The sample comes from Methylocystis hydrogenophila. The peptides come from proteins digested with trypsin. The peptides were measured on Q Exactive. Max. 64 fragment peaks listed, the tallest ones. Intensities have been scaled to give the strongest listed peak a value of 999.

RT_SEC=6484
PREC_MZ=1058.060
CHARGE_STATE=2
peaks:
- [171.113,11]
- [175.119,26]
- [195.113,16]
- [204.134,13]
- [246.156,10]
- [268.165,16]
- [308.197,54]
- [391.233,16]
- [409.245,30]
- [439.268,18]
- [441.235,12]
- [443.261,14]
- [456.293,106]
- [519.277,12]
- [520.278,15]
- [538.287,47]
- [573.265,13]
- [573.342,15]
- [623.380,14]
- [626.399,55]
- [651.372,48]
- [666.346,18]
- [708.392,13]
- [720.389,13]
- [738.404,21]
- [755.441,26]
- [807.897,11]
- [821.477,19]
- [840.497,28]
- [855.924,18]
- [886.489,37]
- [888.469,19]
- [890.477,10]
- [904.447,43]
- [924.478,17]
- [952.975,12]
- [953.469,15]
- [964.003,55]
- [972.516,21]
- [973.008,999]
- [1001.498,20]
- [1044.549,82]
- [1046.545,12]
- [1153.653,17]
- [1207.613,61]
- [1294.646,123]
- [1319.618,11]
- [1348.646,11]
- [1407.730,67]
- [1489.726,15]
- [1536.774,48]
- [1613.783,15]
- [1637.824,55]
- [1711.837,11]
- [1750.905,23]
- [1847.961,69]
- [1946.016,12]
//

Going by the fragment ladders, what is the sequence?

The precursor, m/z 1058.060 with charge state 2+, has neutral mass 2114.105 Da.

y ladder (C-terminus first), start = water + proton (19.018):
y1 175.119: +156.101 = R
y2 246.156: +71.037 = A
y4 456.293: +210.137 = tentatively L/I + P, order unknown
y6 626.399: +170.106 = tentatively A + V, or G + L/I, order unknown
y7 755.441: +129.042 = E
y8 886.489: +131.048 = M
y10 1044.549: +158.060 = tentatively A + S, or G + T, order unknown
y11 1207.613: +163.064 = Y
y12 1294.646: +87.033 = S
y13 1407.730: +113.084 = L/I
y14 1536.774: +129.044 = E
y15 1637.824: +101.050 = T
y16 1750.905: +113.081 = L/I
y17 1847.961: +97.056 = P
Last y ion to MH+: 267.15 = an unresolved gap

The b series is read from the N-terminus and starts from a proton (1.007):
b2 171.113: +170.106 = tentatively A + V, or G + L/I, order unknown
b3 268.165: +97.052 = P
b 708.392: +440.227 = an unresolved gap
b 821.477: +113.085 = L/I
b 1489.726: +668.249 = an unresolved gap

From these steps alone: <gap 170.106>PPLTELSY<gap 158.060>ME<gap 170.106><gap 210.137>AR. Mass does not tell L from I, so L stands for either.

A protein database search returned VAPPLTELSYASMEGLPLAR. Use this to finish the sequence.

170.106 Da is VA, whose residues add up to 170.106.
158.060 Da is AS, whose residues add up to 158.069.
170.106 Da is GL, whose residues add up to 170.106.
210.137 Da is PL, whose residues add up to 210.137.
Peptide mass: 2114.108 Da (calculated).

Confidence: 0.99
Interpreted peaks: {"y(1)": 175.119, "y(2)": 246.156, "y(4)": 456.293, "y(6)": 626.399, "y(7)": 755.441, "y(8)": 886.489, "y(10)": 1044.549, "y(11)": 1207.613, "y(12)": 1294.646, "y(13)": 1407.730, "y(14)": 1536.774, "y(15)": 1637.824, "y(16)": 1750.905, "y(17)": 1847.961, "y(17)²⁺": 924.478, "y(18)²⁺": 973.008, "b(2)": 171.113, "b(3)": 268.165, "b(7)": 708.392, "b(8)": 821.477, "b(14)": 1489.726, "y(4)-NH3": 439.268, "y(18)-H2O²⁺": 964.003, "internal PP": 195.113, "internal PPL": 308.197, "internal PPLT": 409.245, "internal PLTE": 441.235, "internal PPLTE": 538.287, "internal PPLTEL": 651.372}